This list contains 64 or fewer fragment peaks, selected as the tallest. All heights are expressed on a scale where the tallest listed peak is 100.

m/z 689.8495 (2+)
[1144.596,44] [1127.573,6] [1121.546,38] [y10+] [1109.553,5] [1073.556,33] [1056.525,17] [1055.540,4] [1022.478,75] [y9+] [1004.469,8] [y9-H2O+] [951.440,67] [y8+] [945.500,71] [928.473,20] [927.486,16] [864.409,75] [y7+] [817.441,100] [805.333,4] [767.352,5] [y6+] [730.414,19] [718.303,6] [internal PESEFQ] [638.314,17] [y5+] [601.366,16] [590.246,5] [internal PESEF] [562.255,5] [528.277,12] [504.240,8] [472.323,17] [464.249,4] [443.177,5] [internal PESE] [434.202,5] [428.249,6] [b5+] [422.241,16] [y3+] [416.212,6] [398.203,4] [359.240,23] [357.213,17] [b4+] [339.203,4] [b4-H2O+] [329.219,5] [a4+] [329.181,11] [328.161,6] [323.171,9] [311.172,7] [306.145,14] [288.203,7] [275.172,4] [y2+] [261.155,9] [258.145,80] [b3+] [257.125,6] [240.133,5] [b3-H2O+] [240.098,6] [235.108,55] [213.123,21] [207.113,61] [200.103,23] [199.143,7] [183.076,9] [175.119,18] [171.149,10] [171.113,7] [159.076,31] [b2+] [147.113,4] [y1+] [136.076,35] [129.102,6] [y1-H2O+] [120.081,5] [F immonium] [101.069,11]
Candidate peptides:
#1 SAVVASPESEFQK: 0.99
Mods: none
Backbone bonds with an ion: 10 of 12
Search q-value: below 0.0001
Source protein: DUF676 domain-containing protein (SMACR_00861, A0A8S9A569)
Residues: 672-684
Organism: Sordaria macrospora

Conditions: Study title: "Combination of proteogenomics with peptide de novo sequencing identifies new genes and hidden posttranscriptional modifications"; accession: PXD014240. The sample was obtained from Sordaria macrospora. Conditions of this sample: strain: R19027 (wild type); genotype: wild type; genome: PRJNA391581; material: mycelium; time: 7 days; medium: BMM liquid medium; method: trypsin digestion, pH 8. Protein digestion was performed with trypsin.